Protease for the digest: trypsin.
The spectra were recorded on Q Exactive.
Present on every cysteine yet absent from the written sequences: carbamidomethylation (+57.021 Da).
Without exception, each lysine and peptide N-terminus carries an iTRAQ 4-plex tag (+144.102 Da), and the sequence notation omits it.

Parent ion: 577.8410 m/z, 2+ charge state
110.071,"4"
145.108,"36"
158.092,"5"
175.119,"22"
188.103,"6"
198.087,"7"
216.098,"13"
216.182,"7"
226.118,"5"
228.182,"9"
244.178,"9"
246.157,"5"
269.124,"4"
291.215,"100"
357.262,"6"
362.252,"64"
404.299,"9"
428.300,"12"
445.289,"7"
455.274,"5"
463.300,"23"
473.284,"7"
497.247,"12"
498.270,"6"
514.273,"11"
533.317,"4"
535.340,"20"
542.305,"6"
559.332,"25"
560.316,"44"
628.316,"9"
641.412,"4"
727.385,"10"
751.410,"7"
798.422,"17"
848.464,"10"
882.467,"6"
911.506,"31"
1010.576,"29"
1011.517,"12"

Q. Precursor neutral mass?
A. Take the m/z, subtract 1.00728, multiply what remains by 2, and you get 1153.667 Da.

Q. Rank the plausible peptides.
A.
#1 VLAVNPQNR - 99%

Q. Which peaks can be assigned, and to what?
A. 145.11 is tag ion, 158.09 is y1-NH3, 175.12 is y1, 216.18 is a1, 244.18 is b1, 357.26 is b2, 428.30 is b3, 497.25 is y4-NH3, 514.27 is y4, 628.32 is y5, 641.41 is b5, 727.39 is y6, 798.42 is y7, 911.51 is y8

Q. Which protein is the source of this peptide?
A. Peptidyl-prolyl cis-trans isomerase FKBP5 (Fkbp5, Q64378), residues 377 to 385.

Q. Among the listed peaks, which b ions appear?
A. b1, b2, b3 and b5.

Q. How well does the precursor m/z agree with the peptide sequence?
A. From the calculated m/z, 577.8417, an error of -1.3 ppm follows.

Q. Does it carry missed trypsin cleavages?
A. Zero.